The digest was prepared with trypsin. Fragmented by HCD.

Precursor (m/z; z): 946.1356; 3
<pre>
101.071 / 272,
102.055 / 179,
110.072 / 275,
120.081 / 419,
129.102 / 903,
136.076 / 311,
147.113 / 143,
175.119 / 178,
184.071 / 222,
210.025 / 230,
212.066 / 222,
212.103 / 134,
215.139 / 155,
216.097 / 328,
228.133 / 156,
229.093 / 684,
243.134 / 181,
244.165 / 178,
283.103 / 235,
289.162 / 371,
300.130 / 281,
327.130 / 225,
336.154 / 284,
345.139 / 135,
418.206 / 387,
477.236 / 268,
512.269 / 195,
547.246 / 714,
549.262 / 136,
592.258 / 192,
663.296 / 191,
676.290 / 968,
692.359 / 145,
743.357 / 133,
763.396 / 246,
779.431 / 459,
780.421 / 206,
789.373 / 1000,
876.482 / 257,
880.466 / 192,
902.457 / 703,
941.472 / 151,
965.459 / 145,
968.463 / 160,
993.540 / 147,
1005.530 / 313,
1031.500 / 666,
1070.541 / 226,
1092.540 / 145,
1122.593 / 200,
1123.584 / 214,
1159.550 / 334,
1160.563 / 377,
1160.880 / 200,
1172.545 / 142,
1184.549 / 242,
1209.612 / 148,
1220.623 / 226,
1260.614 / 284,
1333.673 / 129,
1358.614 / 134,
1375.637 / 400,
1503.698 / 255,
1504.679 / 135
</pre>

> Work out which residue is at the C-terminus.
Arginine (R)

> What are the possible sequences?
{"LTKDFSALESQLQDTQELLQ(+0.98)EENR": 0.99}

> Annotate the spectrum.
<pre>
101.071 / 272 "immonium Q",
102.055 / 179 "immonium E",
110.072 / 275 "?",
120.081 / 419 "immonium F",
129.102 / 903 "?",
136.076 / 311 "?",
147.113 / 143 "?",
175.119 / 178 "y(1)",
184.071 / 222 "?",
210.025 / 230 "?",
212.066 / 222 "?",
212.103 / 134 "?",
215.139 / 155 "b(2)",
216.097 / 328 "int. SQ",
228.133 / 156 "?",
229.093 / 684 "?",
243.134 / 181 "int. LE",
244.165 / 178 "?",
283.103 / 235 "?",
289.162 / 371 "y(2)",
300.130 / 281 "?",
327.130 / 225 "int. ESQ-H2O",
336.154 / 284 "?",
345.139 / 135 "int. ESQ",
418.206 / 387 "y(3)",
477.236 / 268 "?",
512.269 / 195 "?",
547.246 / 714 "y(4)",
549.262 / 136 "?",
592.258 / 192 "?",
663.296 / 191 "?",
676.290 / 968 "y(5)",
692.359 / 145 "b(6)",
743.357 / 133 "y(12)-H2O^2",
763.396 / 246 "b(7)",
779.431 / 459 "?",
780.421 / 206 "?",
789.373 / 1000 "y(6)",
876.482 / 257 "b(8)",
880.466 / 192 "?",
902.457 / 703 "y(7)",
941.472 / 151 "?",
965.459 / 145 "?",
968.463 / 160 "?",
993.540 / 147 "?",
1005.530 / 313 "b(9)",
1031.500 / 666 "y(8)",
1070.541 / 226 "?",
1092.540 / 145 "b(10)",
1122.593 / 200 "?",
1123.584 / 214 "?",
1159.550 / 334 "y(9)",
1160.563 / 377 "y(9) isotope",
1160.880 / 200 "?",
1172.545 / 142 "?",
1184.549 / 242 "?",
1209.612 / 148 "?",
1220.623 / 226 "b(11)",
1260.614 / 284 "y(10)",
1333.673 / 129 "?",
1358.614 / 134 "y(11)-NH3",
1375.637 / 400 "y(11)",
1503.698 / 255 "y(12)",
1504.679 / 135 "?"
</pre>